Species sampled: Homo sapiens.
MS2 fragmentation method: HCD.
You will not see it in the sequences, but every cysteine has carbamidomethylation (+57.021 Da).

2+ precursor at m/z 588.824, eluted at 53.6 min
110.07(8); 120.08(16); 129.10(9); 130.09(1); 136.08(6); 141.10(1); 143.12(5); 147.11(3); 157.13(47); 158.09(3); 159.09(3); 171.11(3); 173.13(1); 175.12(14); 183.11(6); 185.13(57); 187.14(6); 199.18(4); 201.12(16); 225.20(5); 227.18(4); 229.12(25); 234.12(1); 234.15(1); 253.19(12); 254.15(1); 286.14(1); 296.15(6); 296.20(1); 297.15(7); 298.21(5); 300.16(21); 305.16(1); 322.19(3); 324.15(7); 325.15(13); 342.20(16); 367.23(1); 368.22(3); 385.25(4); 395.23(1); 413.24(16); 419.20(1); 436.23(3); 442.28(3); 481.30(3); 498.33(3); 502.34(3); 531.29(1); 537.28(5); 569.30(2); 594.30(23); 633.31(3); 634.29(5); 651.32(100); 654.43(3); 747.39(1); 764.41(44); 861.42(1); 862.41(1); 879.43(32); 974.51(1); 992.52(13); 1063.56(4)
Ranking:
1. LALDLGGTNFR (99%)
Mods: none
Elemental formula: C52H85N15O16
Explained intensity: 79%
Bond coverage: 10 of 10
Observed mass: 1175.633 Da
Order not shown by the fragments: none
Labelled peaks: y1 = 175.12, y2 = 322.19, y3 = 436.23, y4 = 537.28, y5 = 594.30, y6 = 651.32, y7 = 764.41, y8 = 879.43, y9 = 992.52, y10 = 1063.56, b2 = 185.13, b3 = 298.21, b4 = 413.24, y1-NH3 = 158.09, y2-NH3 = 305.16, y3-NH3 = 419.20, y6-H2O = 633.31, y6-NH3 = 634.29, y8-H2O = 861.42, y8-NH3 = 862.41, y9-H2O = 974.51, b4-H2O = 395.23, a2 = 157.13, a4 = 385.25, internal LG-CO = 143.12, internal LG = 171.11, internal LD-CO = 201.12, internal LD = 229.12, internal DLG = 286.14, internal ALD = 300.16, internal LDL = 342.20, immonium F = 120.08